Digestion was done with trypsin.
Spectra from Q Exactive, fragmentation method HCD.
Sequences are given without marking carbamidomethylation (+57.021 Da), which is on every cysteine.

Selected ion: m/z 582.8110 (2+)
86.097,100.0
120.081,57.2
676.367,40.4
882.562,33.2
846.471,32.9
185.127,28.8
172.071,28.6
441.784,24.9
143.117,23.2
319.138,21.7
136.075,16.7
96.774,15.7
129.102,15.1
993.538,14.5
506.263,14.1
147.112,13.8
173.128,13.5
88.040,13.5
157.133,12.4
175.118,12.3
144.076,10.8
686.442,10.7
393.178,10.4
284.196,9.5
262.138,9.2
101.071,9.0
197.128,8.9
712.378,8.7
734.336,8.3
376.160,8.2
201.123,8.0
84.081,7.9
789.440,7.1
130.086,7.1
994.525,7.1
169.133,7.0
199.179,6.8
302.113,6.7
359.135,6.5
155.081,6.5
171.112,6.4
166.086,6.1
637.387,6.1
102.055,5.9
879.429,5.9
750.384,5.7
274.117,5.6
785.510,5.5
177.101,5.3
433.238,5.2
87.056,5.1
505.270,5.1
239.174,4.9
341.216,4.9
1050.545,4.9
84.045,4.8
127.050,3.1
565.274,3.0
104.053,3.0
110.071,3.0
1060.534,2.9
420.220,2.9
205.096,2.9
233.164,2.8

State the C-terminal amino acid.
Lysine (K)

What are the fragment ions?
84.081	K-NH3 immonium
86.097	L/I immonium
87.056	a1
88.040	D immonium
104.053	M immonium
120.081	F immonium
129.102	y1-H2O
130.086	y1-NH3
143.117	internal-GI-CO
144.076	a2
147.112	y1
171.112	internal-GI
172.071	b2
177.101	internal-GF-CO
205.096	internal-GF
262.138	y2
284.196	internal-IGI
302.113	b3-NH3
319.138	b3
341.216	internal-GIGI
359.135	b4-NH3
376.160	b4
393.178	y3
506.263	y4
676.367	y6
846.471	y8
993.538	y9

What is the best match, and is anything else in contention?
NGFGIGILMDK
Match confidence: probable, 90%

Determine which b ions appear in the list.
b2, b3 and b4.

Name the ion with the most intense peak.
That's L/I immonium at m/z 86.097, in other words the immonium ion of leucine or isoleucine.

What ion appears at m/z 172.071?
The annotation at m/z 172.071 is b2, which stands for the first 2 residues (NG), charge 1+.